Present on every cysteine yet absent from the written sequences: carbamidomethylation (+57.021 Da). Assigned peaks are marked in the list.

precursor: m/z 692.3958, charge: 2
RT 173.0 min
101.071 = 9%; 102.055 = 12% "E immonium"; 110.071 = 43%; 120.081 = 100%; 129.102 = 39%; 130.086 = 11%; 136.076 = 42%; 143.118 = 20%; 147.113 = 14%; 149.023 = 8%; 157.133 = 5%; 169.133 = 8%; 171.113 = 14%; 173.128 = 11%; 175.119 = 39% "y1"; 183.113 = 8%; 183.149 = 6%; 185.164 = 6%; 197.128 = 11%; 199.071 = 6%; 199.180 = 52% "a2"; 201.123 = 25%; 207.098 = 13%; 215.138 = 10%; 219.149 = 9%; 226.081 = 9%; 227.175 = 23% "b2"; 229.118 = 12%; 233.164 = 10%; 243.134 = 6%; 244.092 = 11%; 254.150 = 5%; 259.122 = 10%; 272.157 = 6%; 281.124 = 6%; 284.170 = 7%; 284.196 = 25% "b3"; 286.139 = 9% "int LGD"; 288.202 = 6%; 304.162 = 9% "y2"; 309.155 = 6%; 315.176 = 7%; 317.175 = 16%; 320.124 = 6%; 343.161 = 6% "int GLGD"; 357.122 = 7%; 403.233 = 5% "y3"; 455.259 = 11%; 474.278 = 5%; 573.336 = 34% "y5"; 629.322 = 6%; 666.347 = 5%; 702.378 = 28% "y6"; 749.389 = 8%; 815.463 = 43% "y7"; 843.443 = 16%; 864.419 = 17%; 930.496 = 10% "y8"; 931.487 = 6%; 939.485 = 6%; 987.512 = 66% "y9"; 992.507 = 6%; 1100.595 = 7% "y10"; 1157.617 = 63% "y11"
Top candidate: LLGLGDLEGLVER [near certain, 99%]
Modifications: none
Formula: C61H106N16O20
Mass error: +0.1 ppm
Explained intensity: 40%
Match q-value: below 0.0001
Organism: Schistosoma mansoni
Precursor neutral mass: 1382.777 Da
Order taken from the database: G9-L10

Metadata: organism=Schistosoma mansoni. Sample details: material: male posterior third (back end); time: adult, 45 days after mouse infection; sex: male. Digestion was done with trypsin.